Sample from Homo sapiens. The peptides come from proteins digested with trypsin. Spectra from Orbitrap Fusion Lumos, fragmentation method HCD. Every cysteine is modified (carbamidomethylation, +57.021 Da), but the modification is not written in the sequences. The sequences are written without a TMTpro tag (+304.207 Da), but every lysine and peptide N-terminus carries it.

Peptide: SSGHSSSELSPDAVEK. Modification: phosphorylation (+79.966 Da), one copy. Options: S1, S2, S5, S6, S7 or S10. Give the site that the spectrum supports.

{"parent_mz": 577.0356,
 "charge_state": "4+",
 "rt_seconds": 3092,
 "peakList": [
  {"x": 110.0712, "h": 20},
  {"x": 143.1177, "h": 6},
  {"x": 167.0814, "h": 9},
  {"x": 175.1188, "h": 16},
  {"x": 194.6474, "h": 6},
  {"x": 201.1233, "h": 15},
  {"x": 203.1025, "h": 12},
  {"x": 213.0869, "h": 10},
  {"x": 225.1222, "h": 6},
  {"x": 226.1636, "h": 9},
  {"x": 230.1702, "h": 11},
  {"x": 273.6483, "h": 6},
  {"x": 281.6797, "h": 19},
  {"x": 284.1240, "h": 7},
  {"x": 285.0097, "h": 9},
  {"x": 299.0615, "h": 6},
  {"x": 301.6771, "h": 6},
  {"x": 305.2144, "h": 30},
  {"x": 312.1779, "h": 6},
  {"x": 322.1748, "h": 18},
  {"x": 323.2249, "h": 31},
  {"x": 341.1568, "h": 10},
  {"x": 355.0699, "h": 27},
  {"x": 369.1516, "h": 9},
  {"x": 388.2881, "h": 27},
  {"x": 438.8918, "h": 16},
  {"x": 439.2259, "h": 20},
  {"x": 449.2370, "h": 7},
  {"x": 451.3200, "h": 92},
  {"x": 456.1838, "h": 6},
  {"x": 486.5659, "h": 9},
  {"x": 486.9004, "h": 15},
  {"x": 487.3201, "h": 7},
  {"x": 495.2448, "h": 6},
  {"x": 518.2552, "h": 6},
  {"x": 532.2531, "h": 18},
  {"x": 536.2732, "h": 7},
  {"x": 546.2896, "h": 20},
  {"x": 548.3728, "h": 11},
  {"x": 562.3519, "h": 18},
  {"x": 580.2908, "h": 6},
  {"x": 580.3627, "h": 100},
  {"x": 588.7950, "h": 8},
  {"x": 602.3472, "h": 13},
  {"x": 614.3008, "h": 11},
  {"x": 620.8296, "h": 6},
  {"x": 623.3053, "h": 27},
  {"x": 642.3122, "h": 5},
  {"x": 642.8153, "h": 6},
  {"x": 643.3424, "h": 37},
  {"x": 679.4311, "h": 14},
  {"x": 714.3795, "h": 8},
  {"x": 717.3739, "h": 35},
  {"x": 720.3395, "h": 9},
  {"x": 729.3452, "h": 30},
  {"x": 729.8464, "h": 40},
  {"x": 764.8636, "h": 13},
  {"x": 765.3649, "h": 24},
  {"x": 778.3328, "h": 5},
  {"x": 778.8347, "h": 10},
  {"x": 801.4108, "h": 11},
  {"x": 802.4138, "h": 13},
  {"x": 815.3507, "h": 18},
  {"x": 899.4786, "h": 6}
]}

S10, not S7, is consistent with b8++ at 532.2531 and b9++ at 588.7950. S10, not S6, is consistent with b8++ at 532.2531 and b9++ at 588.7950. Agreement with b8++ at 532.2531 and b9++ at 588.7950 is found for S10 but not for S5. Modified at S10: SSGHSSSELS(ph)PDAVEK.

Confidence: fairly high
Marked peaks: {"110.0712": "imm(H)", "226.1636": "y1++", "281.6797": "y2-H2O++", "284.1240": "internal PDA", "305.2144": "cleaved tag", "369.1516": "internal SGHS", "451.3200": "y1+", "532.2531": "b8++", "562.3519": "y2-H2O+", "580.3627": "y2+", "588.7950": "b9++", "623.3053": "b10-H3PO4++", "679.4311": "y3+", "729.3452": "b12-H3PO4++", "729.8464": "b12-H3PO4++ M+1", "764.8636": "b13-H3PO4++", "765.3649": "b13-H3PO4++ M+1", "778.3328": "b12++", "778.8347": "b12++ M+1"}